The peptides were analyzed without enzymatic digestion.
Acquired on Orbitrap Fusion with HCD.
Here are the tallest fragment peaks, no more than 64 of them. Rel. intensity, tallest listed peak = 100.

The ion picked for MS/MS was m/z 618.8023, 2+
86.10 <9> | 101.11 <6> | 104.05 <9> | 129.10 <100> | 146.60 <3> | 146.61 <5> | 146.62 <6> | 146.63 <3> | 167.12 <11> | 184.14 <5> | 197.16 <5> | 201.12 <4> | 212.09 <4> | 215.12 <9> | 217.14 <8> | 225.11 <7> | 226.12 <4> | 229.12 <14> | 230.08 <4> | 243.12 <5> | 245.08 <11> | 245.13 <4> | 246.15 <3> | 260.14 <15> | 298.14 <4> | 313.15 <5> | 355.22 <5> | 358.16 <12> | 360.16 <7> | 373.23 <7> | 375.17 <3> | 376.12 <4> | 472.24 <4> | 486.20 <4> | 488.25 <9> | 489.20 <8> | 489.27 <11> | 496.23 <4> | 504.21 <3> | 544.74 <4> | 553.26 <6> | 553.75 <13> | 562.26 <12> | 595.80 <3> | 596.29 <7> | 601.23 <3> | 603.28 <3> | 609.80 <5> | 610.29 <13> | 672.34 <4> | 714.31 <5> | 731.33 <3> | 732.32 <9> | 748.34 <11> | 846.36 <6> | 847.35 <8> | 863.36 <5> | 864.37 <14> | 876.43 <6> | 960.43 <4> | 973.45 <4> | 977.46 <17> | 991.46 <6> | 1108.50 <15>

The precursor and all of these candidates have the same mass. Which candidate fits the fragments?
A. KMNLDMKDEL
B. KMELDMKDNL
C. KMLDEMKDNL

Answer: C
Ion matches (b and y): 4 for A, 10 for B and 13 for C.

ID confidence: 99%
Fragment annotation:
86.10 imm(L/I)
101.11 a1
104.05 imm(M)
217.14 int ML-CO
229.12 y2-NH3
230.08 int DN
243.12 b2-NH3
245.08 int DE
245.13 int ML
246.15 y2
260.14 b2
355.22 b3-H2O
358.16 int LDE
360.16 int MLD
373.23 b3
375.17 int MKD
376.12 int DEM
472.24 y4-NH3
488.25 b4
489.20 int MLDE
489.27 y4
496.23 b8++
504.21 int DEMK
544.74 b9-NH3++
553.26 b9++
603.28 y5-NH3
609.80 precursor-H2O++
610.29 precursor-NH3++
731.33 y6-H2O
732.32 y6-NH3
748.34 b6
846.36 y7-H2O
847.35 y7-NH3
864.37 y7
876.43 b7
960.43 y8-NH3
973.45 b8-H2O
977.46 y8
991.46 b8
1108.50 y9